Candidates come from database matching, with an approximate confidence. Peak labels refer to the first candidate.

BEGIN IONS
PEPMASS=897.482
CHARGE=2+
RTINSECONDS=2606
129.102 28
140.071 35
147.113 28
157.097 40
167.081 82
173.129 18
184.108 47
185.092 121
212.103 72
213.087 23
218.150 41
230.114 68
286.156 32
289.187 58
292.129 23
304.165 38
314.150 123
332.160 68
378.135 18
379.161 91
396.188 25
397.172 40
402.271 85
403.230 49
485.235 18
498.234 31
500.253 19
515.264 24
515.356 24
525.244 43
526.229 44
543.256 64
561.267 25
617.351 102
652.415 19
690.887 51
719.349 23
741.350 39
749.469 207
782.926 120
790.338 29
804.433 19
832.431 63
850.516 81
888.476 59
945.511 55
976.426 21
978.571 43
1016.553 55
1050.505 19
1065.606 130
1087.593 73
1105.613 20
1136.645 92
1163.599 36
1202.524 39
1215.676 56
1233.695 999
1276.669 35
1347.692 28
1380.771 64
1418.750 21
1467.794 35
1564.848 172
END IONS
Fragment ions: 147.113 = y1 | 218.150 = y2 | 289.187 = y3 | 402.271 = y4 | 515.356 = y5 | 652.415 = y6 | 749.469 = y7 | 850.516 = y8 | 978.571 = y9 | 1065.606 = y10 | 1136.645 = y11 | 1233.695 = y12 | 617.351 = y12++ | 1380.771 = y13 | 690.887 = y13++ | 1467.794 = y14 | 1564.848 = y15 | 782.926 = y15++ | 230.114 = b2 | 561.267 = b5 | 129.102 = y1-H2O | 1215.676 = y12-H2O | 212.103 = b2-H2O | 213.087 = b2-NH3 | 396.188 = b4-H2O | 397.172 = b4-NH3 | 543.256 = b5-H2O | 888.476 = parent-H2O++ | 157.097 = internal PS-CO | 167.081 = internal PS-H2O | 185.092 = internal PS | 314.150 = internal PSF-H2O | 332.160 = internal PSF | 485.235 = internal PASQT | 500.253 = internal PSFPA
Likeliest peptide: QTPSFPASQTPHILAAK
Estimated confidence: firm, 99%
Share of listed intensity explained: 75%
Cleavages seen: 15 of 16
From protein: Methyltransferase domain-containing protein (SMACR_09004, A0A8S8ZZT5)
Residues: 175-191
Organism: Sordaria macrospora
Measured neutral mass: 1792.949 Da

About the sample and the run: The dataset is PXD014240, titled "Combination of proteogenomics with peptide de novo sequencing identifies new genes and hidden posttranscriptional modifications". In terms of species, the sample is from Sordaria macrospora. Recorded for this sample: strain: R19027 (wild type); genotype: wild type; genome: PRJNA391581; material: mycelium; time: 7 days; medium: BMM liquid medium; method: trypsin digestion, pH 8. The digestion used trypsin.